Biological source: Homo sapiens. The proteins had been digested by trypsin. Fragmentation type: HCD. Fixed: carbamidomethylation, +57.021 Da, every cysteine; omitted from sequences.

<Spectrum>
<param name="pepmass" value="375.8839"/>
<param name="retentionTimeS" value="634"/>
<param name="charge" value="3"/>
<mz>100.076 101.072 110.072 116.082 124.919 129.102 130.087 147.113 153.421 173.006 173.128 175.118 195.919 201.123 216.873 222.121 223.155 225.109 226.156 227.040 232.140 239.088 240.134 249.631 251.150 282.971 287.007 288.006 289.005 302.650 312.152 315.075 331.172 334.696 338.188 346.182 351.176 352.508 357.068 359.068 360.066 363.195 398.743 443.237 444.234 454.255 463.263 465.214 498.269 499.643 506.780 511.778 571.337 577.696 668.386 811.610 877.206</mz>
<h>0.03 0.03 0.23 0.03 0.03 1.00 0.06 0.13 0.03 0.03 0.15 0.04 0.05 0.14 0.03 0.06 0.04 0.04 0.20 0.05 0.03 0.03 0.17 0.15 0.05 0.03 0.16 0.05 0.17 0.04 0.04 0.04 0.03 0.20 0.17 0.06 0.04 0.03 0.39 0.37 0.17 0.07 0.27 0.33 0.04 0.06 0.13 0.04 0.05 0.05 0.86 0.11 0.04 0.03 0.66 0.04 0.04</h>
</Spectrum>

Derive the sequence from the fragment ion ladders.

The precursor has m/z 375.8839 and charge 3+, which gives a neutral mass of 1124.630 Da.

The y series goes from the C-terminus, and its starting value is water plus a proton (19.018):
y1 175.118: +156.100 = R
y2 232.140: +57.022 = G
y3 346.182: +114.042 = N
y4 443.237: +97.055 = P
y5 571.337: +128.100 = K
y6 668.386: +97.049 = P
From the final y ion to the whole peptide (MH+): 457.25 = a gap, left open

Partial sequence: (457.25 Da)PKPNGR.

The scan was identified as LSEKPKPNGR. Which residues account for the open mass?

457.25 Da is LSEK, whose residues add up to 457.254.
Calculated mass 1124.630 Da; observed 1124.630 Da.

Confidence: 99%
Fragment matches: y1 +R at 175.12; y2 +G at 232.14; y3 +N at 346.18; y4 +P at 443.24; y4²⁺ at 222.12; y5 +K at 571.34; y6 +P at 668.39; y6²⁺ at 334.70; y7²⁺ +K at 398.74; y8²⁺ +E at 463.26; y9²⁺ +S at 506.78; y9³⁺ at 338.19; b2 +LS at 201.12; y8-H2O²⁺ at 454.26; y9-NH3²⁺ at 498.27; b3-H2O at 312.15; a2 at 173.13; internal KP at 226.16